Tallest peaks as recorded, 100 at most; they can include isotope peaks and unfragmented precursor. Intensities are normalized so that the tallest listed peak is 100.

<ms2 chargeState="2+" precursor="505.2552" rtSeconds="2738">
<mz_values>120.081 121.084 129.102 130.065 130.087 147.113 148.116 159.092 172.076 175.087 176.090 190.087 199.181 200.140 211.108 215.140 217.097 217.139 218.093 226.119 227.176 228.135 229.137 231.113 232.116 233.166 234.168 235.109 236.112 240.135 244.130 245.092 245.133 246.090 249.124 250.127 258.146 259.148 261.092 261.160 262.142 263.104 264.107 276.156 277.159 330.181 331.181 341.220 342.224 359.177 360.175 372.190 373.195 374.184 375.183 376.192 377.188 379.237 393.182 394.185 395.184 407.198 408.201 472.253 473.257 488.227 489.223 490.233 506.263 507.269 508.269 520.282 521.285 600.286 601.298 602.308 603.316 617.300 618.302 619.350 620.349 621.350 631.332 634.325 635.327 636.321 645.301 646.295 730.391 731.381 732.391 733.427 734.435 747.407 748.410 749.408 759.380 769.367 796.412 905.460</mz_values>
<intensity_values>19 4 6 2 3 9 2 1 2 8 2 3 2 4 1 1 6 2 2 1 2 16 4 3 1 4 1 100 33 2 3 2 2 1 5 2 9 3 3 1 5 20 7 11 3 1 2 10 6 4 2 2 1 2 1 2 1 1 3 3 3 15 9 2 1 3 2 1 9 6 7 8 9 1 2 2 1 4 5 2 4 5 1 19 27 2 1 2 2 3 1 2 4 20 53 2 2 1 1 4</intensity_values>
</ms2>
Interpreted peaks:
y(1) +K	147.113
y(2) +E	276.156
y(3) +M	407.198
y(4) +L	520.282
y(5) +N	634.325
y(6) +L	747.407
b(2) +DF	263.104
b(3) +L	376.192
b(4) +N	490.233
y(1)-H2O	129.102
y(1)-NH3	130.087
y(2)-H2O	258.146
y(5)-NH3	617.300
b(2)-H2O	245.092
a(2)	235.109
internal-LN-CO	200.140
internal-LM-CO	217.139
internal-LN	228.135
internal-FL-CO	233.166
internal-LM	245.133
internal-ME	261.092
internal-FL	261.160
internal-LNL	341.220
internal-NLM	359.177
Imm-F	120.081
Imm-F isotope	121.084
y(1) isotope	148.116
internal-LN isotope	229.137
internal-FL-CO isotope	234.168
a(2) isotope	236.112
y(2)-H2O isotope	259.148
b(2) isotope	264.107
y(2) isotope	277.159
y(3) isotope	408.201
Peptide: DFLNLMEK
Chance of being right: 0.99
Chemical formula: C45H72N10O14S; Share of listed intensity explained: 59%; Backbone bonds with an ion: 6 of 7; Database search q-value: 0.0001; Neutral mass: 1008.496 Da; Residues the ladder does not order: D1-F2

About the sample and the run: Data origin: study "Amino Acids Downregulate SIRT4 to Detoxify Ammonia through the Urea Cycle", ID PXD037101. This one is from Mus musculus. The sample: material: liver; extract: carbamyl-lysine peptide immunoenrichment. The enzyme used for digestion was trypsin. Mass spectrometer: Orbitrap Fusion Lumos. Fragmentation method: HCD.